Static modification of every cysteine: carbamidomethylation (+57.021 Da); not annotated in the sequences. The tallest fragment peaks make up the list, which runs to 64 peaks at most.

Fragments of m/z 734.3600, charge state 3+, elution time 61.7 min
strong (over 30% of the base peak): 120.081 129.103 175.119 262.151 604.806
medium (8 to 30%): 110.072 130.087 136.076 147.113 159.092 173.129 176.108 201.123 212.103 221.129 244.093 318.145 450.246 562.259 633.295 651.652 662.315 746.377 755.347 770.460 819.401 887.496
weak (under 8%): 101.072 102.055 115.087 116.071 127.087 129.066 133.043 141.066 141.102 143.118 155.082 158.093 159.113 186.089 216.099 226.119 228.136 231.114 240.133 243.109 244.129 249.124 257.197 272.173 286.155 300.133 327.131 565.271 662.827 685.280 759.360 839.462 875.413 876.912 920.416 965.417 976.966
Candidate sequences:
  FTSLDKGEN(+0.98)GTLSREDFQR (90%)
Modifications: deamidation on N9; Formula: C93H145N27O35; Precursor error: +8.4 ppm; Matched intensity: 37%; Backbone bonds with an ion: 9 of 18; Source protein: Calcineurin B homologous protein 1 (CHP1, Q99653); Location: 35-53
Interpreted peaks:
immonium Q 101.072
immonium E 102.055
immonium F 120.081
y1-NH3 158.093
y1 175.119
a2 221.129
b2-H2O 231.114
b2 249.124
y2-NH3 286.155
b3-H2O 318.145
y3 450.246
y4 565.271
y10++ 604.806
y17+++ 651.652
y11++ 662.315
y13++ 755.347
y14++ 819.401
y15++ 876.912
y7-NH3 920.416
y17++ 976.966

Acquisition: Source species: Homo sapiens. The digest was prepared with trypsin. MS/MS fragmentation: HCD.